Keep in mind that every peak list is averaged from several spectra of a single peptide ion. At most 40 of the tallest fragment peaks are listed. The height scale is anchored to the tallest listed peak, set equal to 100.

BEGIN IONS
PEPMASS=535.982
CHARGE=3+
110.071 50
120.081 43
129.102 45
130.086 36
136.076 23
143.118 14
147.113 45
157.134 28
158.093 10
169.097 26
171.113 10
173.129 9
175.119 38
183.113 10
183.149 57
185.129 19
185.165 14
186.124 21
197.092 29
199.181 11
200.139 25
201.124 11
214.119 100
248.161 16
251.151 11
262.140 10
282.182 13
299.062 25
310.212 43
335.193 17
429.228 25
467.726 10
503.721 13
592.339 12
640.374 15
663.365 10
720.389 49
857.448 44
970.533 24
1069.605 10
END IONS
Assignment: VNLPLVLHGASGLSTK (confidence 0.99)
Modified residues: none | Formula: C72H124N20O21 | Bond coverage: 10 of 15 | Protein: D-tagatose-1,6-bisphosphate aldolase subunit GatY (gatY, P0C8J6) | Position in protein: 201-216 | Order not shown by the fragments: V1-N2, P4-L5, A10-L13
Identified fragments: 110.071 (immonium H) | 129.102 (y1-H2O) | 130.086 (y1-NH3) | 143.118 (GL-CO internal) | 147.113 (y1) | 171.113 (GL internal) | 173.129 (LS-CO internal) | 183.113 (LS-H2O internal) | 186.124 (a2) | 197.092 (b2-NH3) | 201.124 (LS internal) | 214.119 (b2) | 248.161 (y2) | 251.151 (LH internal) | 310.212 (PLV internal) | 335.193 (y3) | 429.228 (y9++) | 640.374 (y13++) | 663.365 (y7) | 720.389 (y8) | 857.448 (y9) | 970.533 (y10) | 1069.605 (y11)

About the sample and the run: Taxon: Escherichia coli. Note that fragmentation was by HCD.